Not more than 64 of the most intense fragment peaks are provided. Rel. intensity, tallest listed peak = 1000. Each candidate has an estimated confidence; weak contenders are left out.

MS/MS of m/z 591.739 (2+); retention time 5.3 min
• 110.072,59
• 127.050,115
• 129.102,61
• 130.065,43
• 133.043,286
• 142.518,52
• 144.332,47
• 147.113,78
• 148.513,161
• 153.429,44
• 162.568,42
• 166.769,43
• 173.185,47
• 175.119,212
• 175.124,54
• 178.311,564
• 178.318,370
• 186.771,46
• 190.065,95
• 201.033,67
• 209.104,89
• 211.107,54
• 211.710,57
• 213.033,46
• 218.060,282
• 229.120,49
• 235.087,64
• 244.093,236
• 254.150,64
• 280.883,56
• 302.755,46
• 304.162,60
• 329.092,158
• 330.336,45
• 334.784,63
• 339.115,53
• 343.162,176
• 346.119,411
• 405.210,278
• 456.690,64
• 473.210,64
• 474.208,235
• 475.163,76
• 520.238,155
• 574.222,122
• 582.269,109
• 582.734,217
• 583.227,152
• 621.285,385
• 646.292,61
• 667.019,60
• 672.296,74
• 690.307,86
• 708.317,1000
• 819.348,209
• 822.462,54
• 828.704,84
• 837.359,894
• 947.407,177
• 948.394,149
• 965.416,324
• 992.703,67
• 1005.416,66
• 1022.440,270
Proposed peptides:
- C(+57.02)GQESTDTER (0.99)
Theoretical neutral mass: 1181.4619 Da | Share of listed intensity explained: 62% | Backbone bonds with an ion: 9 of 9 | Organism: Homo sapiens | Observed mass: 1181.463 Da | Specificity: one end was not made by the enzyme
Peak assignments:
175.119  y1
304.162  y2
405.210  y3
520.238  y4
621.285  y5
708.317  y6
837.359  y7
965.416  y8
1022.440  y9
218.060  b2
346.119  b3
475.163  b4
690.307  y6-H2O
819.348  y7-H2O
947.407  y8-H2O
948.394  y8-NH3
474.208  y8-H2O²⁺
1005.416  y9-NH3
329.092  b3-NH3
133.043  a1
190.065  a2
582.734  parent-H2O²⁺
583.227  parent-NH3²⁺

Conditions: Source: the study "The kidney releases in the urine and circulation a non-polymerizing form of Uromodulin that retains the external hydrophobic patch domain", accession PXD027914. The sample derives from Homo sapiens. Conditions of this sample: method: Orbitrap Fusion Lumos, trypsin digest, EThcD. Proteins were subjected to digestion with trypsin. Fragmentation technique: HCD.